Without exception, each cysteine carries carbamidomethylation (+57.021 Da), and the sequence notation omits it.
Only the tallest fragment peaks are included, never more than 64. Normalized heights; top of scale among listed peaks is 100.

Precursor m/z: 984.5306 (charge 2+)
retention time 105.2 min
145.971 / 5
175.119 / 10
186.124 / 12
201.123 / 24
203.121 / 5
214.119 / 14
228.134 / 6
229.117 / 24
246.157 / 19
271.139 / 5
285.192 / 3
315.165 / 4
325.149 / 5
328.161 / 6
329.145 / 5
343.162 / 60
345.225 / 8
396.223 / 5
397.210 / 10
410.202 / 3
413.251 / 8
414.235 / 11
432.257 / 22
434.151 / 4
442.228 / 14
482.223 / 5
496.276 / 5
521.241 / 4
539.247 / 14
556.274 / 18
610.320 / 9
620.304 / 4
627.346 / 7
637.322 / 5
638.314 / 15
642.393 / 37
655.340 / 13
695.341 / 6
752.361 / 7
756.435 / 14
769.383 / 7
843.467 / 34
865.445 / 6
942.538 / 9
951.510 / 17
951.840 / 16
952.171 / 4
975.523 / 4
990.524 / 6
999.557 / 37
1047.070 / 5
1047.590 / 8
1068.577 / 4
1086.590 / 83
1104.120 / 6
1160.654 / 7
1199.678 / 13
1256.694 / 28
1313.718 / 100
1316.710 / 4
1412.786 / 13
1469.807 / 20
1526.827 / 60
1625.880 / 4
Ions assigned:
175.119  y(1) +R
246.157  y(2) +A
345.225  y(3) +V
432.257  y(4) +S
642.393  y(6) +PI
756.435  y(7) +N
843.467  y(8) +S
942.538  y(9) +V
999.557  y(10) +G
1086.590  y(11) +S
1199.678  y(12) +I
1256.694  y(13) +G
1313.718  y(14) +G
1412.786  y(15) +V
1469.807  y(16) +G
1526.827  y(17) +G
1625.880  y(18) +V
229.117  b(2) +DL
343.162  b(3) +N
442.228  b(4) +V
556.274  b(6) +GG
655.340  b(7) +V
769.383  b(9) +GG
1068.577  y(11)-H2O
325.149  b(3)-H2O
482.223  b(5)-NH3
539.247  b(6)-NH3
638.314  b(7)-NH3
695.341  b(8)-NH3
752.361  b(9)-NH3
865.445  b(10)-NH3
201.123  a(2)
315.165  a(3)
414.235  a(4)
627.346  a(7)
975.523  precursor-H2O++
186.124  int. NV-CO
214.119  int. NV
228.134  int. LN
271.139  int. NVG
328.161  int. NVGG
Call: DLNVGGVGGISGVSNPISVAR (prob. 99%)
Molecular formula: C83H142N26O29 | Monoisotopic mass: 1967.0436 Da | Precursor error: +1.5 ppm | Matched intensity: 84% | Bonds covered: 18 of 20 | Protein: Uncharacterized protein (NEMVEDRAFT_v1g160405, A7RM62)

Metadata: Species sampled: Nematostella vectensis. Cleaved with trypsin. Acquisition: HCD on Q Exactive.